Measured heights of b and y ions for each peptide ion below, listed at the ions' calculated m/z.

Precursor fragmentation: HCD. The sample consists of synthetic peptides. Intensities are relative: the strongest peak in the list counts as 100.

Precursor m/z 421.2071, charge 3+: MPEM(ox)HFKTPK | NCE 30
565.787 = 100 "y9++"; 244.166 = 60 "y2";
517.260 = 17 "y8++"; 620.377 = 16 "y5";
452.739 = 16 "y7++"; 345.213 = 16 "y3";
147.113 = 15 "y1"; 757.436 = 11 "y6";
473.308 = 6 "y4"; 904.471 = 6 "y7";
379.221 = 2 "y6++"; 310.692 = 2 "y5++"

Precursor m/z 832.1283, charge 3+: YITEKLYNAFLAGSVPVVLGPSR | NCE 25
824.499 = 100 "y8"; 412.753 = 19 "y8++";
1067.621 = 15 "y11"; 678.864 = 14 "b11++";
622.322 = 13 "b10++"; 416.225 = 12 "y4";
714.382 = 10 "b12++"; 1243.636 = 9 "b10";
1138.658 = 8 "y12"; 1096.567 = 6 "b9";
548.787 = 6 "b9++"; 529.309 = 5 "y5";
628.378 = 5 "y6"; 277.155 = 5 "b2";
1010.599 = 5 "y10"; 742.893 = 4 "b13++";
923.567 = 4 "y9"; 1356.720 = 3 "b11";
786.409 = 3 "b14++"; 911.487 = 3 "b7";
359.204 = 3 "y3"; 1670.879 = 2 "b15";
1025.530 = 2 "b8"; 748.424 = 2 "b6";
1251.742 = 2 "y13"; 635.340 = 2 "b5";
462.287 = 1 "y9++"; 727.446 = 1 "y7";
378.202 = 1 "b3"; 1571.810 = 1 "b14";
507.245 = 1 "b4"; 1427.757 = 1 "b12";
569.833 = 1 "y12++"; 1109.615 = 1 "y21++";
983.538 = 1 "b18++"; 835.943 = 1 "b15++";
175.119 = 1 "y1"

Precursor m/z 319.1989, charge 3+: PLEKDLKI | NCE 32
260.197 = 100 "y2"; 211.144 = 72 "b2";
132.102 = 45 "y1"; 340.187 = 33 "b3";
745.445 = 27 "y6"; 373.281 = 21 "y3";
616.403 = 21 "y5"; 488.308 = 18 "y4";
292.158 = 15 "b5++"; 583.309 = 12 "b5";
373.226 = 7 "y6++"

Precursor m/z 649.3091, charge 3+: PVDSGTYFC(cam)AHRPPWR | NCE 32
875.399 = 100 "y14++"; 817.886 = 45 "y13++";
924.934 = 34 "y15++"; 175.119 = 30 "y1";
197.128 = 28 "b2"; 774.370 = 17 "y12++";
312.155 = 15 "b3"; 867.388 = 15 "b8";
555.304 = 13 "y4"; 695.335 = 11 "y10++";
540.269 = 9 "y8++"; 613.804 = 8 "y9++";
745.859 = 8 "y11++"; 696.312 = 6 "b12++";
399.187 = 5 "b4"; 720.320 = 4 "b7"

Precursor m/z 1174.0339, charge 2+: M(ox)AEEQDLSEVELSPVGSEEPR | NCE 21
870.432 = 100 "y8"; 957.464 = 88 "y9";
1199.590 = 54 "y11"; 1477.636 = 42 "b13";
1070.548 = 36 "y10"; 1148.478 = 35 "b10";
272.172 = 35 "y2"; 1514.733 = 34 "y14";
1390.604 = 30 "b12"; 674.310 = 26 "y6";
1298.659 = 26 "y12"; 1277.520 = 19 "b11";
401.214 = 17 "y3"; 348.122 = 16 "b3";
1427.701 = 15 "y13"; 1049.409 = 14 "b9";
833.335 = 13 "b7"; 605.224 = 12 "b5"

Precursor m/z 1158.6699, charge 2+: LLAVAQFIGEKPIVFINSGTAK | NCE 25
1460.811 = 100 "y14"; 1146.652 = 97 "y11";
743.445 = 64 "b7"; 856.529 = 47 "b8";
837.446 = 45 "y8"; 577.294 = 41 "y6";
1274.747 = 41 "y12"; 463.251 = 39 "y5";
1573.895 = 38 "y15"; 1010.067 = 37 "y19++";
298.213 = 29 "b3"; 1042.593 = 27 "b10";
596.377 = 25 "b6"; 1720.963 = 25 "y16";
1403.789 = 24 "y13"; 1170.688 = 22 "b11";
397.281 = 21 "b4"; 936.515 = 17 "y9";
690.378 = 16 "y7"